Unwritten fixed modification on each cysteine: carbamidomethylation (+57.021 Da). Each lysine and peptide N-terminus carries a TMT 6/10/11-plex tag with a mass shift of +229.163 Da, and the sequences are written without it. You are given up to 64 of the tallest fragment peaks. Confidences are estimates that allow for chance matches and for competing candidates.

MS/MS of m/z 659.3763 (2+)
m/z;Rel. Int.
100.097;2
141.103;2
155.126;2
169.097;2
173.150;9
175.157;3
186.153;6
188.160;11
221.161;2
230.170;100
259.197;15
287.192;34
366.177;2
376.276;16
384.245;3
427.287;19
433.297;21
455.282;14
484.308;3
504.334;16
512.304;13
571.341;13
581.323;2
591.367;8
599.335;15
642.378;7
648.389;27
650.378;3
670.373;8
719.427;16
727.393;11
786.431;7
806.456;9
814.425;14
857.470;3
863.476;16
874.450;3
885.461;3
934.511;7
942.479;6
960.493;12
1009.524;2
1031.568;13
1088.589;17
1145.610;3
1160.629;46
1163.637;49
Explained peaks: y1 376.276, y2 433.297, y3 504.334, y4 591.367, y5 648.389, y6 719.427, y7 806.456, y8 863.476, y9 934.511, y10 1031.568, b1 287.192, b2 384.245, b3 455.282, b4 512.304, b5 599.335, b6 670.373, b7 727.393, b8 814.425, b9 885.461, b10 942.479, b5-H2O 581.323, a1 259.197, a3 427.287, a4 484.308, a5 571.341, a6 642.378, a8 786.431, a9 857.470, parent-H2O(2+) 650.378, PA-CO internal 141.103, PA internal 169.097, cleaved tag 230.170
Putative peptide: GPAGSAGSAGK, high
PTMs: only the fixed ones; Formula: C50[13C]8H98N14[15N]2O18; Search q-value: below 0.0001; Source protein: Chihuahua (col1a1a, Q6U1J5); Protein positions: 1126-1136; Taxon: Danio rerio

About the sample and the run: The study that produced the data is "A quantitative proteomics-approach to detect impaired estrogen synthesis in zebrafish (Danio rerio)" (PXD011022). organism=Danio rerio. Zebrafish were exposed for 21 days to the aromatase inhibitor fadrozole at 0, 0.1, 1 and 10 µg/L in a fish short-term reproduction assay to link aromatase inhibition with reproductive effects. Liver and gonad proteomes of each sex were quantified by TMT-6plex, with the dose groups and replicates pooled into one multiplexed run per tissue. Conditions of this sample: material: testis; time: 21 days exposure. The protein sample was treated with trypsin for digestion. Acquisition was done on Q Exactive.